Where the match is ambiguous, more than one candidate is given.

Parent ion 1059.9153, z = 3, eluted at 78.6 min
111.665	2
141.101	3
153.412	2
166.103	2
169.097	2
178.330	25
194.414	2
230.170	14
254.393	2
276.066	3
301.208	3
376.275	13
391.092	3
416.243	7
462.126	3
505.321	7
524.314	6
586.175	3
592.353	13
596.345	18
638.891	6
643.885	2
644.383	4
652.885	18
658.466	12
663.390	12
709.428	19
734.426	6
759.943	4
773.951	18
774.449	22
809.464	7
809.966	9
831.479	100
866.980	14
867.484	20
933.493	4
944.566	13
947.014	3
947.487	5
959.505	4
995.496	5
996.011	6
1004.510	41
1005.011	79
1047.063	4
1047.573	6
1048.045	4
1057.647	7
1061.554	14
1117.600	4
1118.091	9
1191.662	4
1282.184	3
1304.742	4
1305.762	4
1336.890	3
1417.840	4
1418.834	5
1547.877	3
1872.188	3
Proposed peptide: [TMT6plex]-AK[TMT6plex]PYEGSILEADC[Carbamidomethyl]DILIPAASEK[TMT6plex]
Estimated probability: 99%
Modifications: a TMT 6/10/11-plex tag on the N-terminus, a TMT 6/10/11-plex tag on K2, carbamidomethylation on C13 and a TMT 6/10/11-plex tag on K23; Elemental formula: C133[13C]12H236N29[15N]3O44S; Theoretical neutral mass: 3176.7248 Da; Explained intensity: 81%; Bond coverage: 18 of 22; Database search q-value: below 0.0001; Protein match: Glutamate dehydrogenase 1, mitochondrial (GLUD1, P00367)
Identified fragments:
831.479  y6
1005.011  b14 2+ 13C
1004.510  b14 2+
774.449  b10 2+ 13C
867.484  b12 2+ 13C
709.428  b9 2+
773.951  b10 2+
652.885  b8 2+
596.345  b7 2+
230.170  whole tag
866.980  b12 2+
592.353  y3
376.275  y1
944.566  y7
658.466  b2
663.390  y4
809.966  b11 2+ 13C
416.243  y6 2+
1057.647  y8
809.464  b11 2+
505.321  y2
734.426  y5
524.314  b5 2+
996.011  b14-NH3 2+
1418.834  b9 13C
995.496  b14-H2O 2+
1417.840  b9
1191.662  b7
644.383  b8-NH3 2+
1117.600  b16 2+
391.092  internal DC[Carbamidomethyl]D
141.101  internal PA-CO
276.066  internal DC[Carbamidomethyl]
462.126  internal ADC[Carbamidomethyl]D
301.208  b1
643.885  b8-H2O 2+
169.097  internal PA

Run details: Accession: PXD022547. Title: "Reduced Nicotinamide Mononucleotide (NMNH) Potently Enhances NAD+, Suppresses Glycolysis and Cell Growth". The sample under study is from Homo sapiens. Recorded for this sample: material: cultured cells. Digestion of the proteins employed trypsin. The mass spectrometer used was Orbitrap Fusion Lumos, with HCD as the fragmentation method.